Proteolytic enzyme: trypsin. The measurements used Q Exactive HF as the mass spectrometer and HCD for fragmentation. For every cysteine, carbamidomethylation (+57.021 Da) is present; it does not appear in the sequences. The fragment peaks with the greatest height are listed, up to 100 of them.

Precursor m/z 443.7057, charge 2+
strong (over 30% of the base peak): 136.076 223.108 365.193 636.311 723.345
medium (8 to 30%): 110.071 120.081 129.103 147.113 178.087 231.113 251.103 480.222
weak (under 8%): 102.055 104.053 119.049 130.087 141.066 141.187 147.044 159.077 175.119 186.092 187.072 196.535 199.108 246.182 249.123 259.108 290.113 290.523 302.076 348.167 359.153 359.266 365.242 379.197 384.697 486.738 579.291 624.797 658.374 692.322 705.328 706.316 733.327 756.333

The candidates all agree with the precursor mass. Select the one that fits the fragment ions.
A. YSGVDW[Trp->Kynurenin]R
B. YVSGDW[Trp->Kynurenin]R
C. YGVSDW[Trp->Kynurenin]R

It is A, YSGVDW[Trp->Kynurenin]R.

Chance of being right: 90%
Fragment ions: imm Y = 136.076, y1 = 175.119, a2 = 223.108, b2 = 251.103, b3-H2O = 290.113, y2-NH3 = 348.167, y2 = 365.193, y3 = 480.222, y4 = 579.291, y5 = 636.311, y6-H2O = 705.328, y6-NH3 = 706.316, y6 = 723.345